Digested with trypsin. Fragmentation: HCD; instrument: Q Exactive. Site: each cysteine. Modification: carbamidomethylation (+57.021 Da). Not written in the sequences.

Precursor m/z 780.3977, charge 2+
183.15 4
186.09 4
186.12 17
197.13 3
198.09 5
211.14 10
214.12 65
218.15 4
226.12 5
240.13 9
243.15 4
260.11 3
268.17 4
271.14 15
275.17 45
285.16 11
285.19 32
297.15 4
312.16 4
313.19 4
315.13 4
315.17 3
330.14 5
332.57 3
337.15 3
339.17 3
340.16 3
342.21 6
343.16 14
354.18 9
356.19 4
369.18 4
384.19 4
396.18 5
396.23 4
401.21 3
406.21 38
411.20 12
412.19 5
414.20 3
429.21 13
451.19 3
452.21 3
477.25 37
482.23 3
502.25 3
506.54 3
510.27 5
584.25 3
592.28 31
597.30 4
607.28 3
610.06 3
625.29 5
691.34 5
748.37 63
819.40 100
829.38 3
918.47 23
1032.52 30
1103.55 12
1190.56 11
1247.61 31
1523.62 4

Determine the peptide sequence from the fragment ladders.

Charge 2+ and m/z 780.3977 put the neutral mass of the precursor at 1558.781 Da.

y series, C-terminal end first, starting from the mass of water plus a proton (19.018):
y2 218.15: +199.13 = a gap consistent with A + K
y3 275.17: +57.02 = G
y4 406.21: +131.04 = M
y5 477.25: +71.04 = A
y6 592.28: +115.03 = D
y7 691.34: +99.06 = V
y8 748.37: +57.03 = G
y9 819.40: +71.03 = A
y10 918.47: +99.07 = V
y11 1032.52: +114.05 = N
y12 1103.55: +71.03 = A
y14 1247.61: +144.06 = a gap consistent with G + S
Whole peptide (MH+) minus the last y ion: 312.18 = an open gap

Take a proton (1.007) as the start and read the b series from the N-terminus:
b(n) 214.12: +213.11 = a gap consistent with G + R, or N + V
b(n) 313.19: +99.07 = V

Result: {213.11}V{144.06}ANVAGVDAMG{199.13}, incomplete where a mass is shown.

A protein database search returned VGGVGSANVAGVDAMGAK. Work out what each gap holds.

VGG accounts for the 213.11 gap (calc. 213.111).
GS accounts for the 144.06 gap (calc. 144.053).
AK accounts for the 199.13 gap (calc. 199.132).
Total: 1558.777 Da calculated, 1558.781 Da from the precursor.

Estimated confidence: 0.99
Peaks accounted for: 218.15 y2, 275.17 y3, 406.21 y4, 477.25 y5, 592.28 y6, 691.34 y7, 748.37 y8, 819.40 y9, 918.47 y10, 1032.52 y11, 1103.55 y12, 1247.61 y14, 214.12 b3, 313.19 b4, 510.27 b7-H2O, 625.29 b8-NH3, 186.12 a3, 285.19 a4, 186.09 AN internal, 260.11 AMG internal, 271.14 GGVG internal, 285.16 ANV internal, 315.17 VGSA internal, 330.14 GSAN internal, 343.16 AGVD internal, 356.19 ANVA internal